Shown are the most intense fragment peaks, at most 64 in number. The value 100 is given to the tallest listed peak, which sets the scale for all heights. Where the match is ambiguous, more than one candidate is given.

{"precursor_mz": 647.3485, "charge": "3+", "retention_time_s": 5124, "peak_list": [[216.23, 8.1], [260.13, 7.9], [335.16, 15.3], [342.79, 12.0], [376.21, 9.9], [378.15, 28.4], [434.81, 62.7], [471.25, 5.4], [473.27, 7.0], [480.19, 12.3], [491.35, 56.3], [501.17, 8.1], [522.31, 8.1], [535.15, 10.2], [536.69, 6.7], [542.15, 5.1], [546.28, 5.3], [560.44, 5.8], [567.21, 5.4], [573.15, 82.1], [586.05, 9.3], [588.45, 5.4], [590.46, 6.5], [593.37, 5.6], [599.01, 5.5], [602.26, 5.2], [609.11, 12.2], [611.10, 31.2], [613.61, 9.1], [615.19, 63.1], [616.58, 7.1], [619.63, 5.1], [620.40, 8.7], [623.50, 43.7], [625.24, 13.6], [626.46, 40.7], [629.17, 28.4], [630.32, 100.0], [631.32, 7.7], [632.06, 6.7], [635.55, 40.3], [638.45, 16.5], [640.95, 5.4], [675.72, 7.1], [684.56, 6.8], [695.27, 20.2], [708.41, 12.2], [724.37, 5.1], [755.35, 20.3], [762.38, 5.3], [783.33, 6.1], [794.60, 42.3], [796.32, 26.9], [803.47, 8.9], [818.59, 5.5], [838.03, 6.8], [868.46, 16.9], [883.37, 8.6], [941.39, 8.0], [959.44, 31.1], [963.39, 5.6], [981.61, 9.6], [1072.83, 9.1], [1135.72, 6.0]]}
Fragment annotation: 335.16 y2 +C[Carbamidomethyl]R, 535.15 y4 +TV, 695.27 y5 +C[Carbamidomethyl], 796.32 y6 +T, 959.44 y7 +Y, 480.19 y7++, 536.69 y8++ +I, 593.37 y9++ +L, 629.17 y10++ +A, 684.56 b5, 342.79 b5++, 755.35 b6 +A, 378.15 b6++, 868.46 b7 +L, 434.81 b7++, 981.61 b8 +I, 491.35 b8++, 573.15 b9++ +Y, 623.50 b10++ +T, 803.47 b13++ +C[Carbamidomethyl]TV, 883.37 b14++ +C[Carbamidomethyl], 941.39 y7-H2O, 471.25 y7-H2O++, 794.60 b13-H2O++
First choice: [TMT6plex]-AAAK[Acetyl]AALIYTC[Carbamidomethyl]TVC[Carbamidomethyl]R, probability 99%
Mods: a TMT 6/10/11-plex tag on the N-terminus, acetylation on K4, carbamidomethylation on C11 and carbamidomethylation on C14 | Formula: C81[13C]4H143N22[15N]O24S2 | Monoisotopic mass: 1939.0222 Da | Bond coverage: 9 of 14 | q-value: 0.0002 | Source protein: Zinc finger protein 706 (ZNF706, Q9Y5V0) | Position in protein: 31-45 | Taxon: Homo sapiens | Neutral mass: 1939.024 Da

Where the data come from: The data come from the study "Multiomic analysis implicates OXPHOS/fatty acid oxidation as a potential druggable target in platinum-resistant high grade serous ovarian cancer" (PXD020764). In terms of species, the sample is from Homo sapiens. Sample details: material: cells; health: high grade serous ovarian cancer; extract: acetyl-lysine peptide enrichment (acetylome); multiplexed conditions: cell line pairs (platinum-sensitive and resistant), carboplatin 8 h, 24 h or vehicle, plus bridge channel. The digestion used trypsin. MS/MS on Orbitrap Fusion, fragmentation by CID. Fragment masses are of low resolution, good to about 0.5 m/z.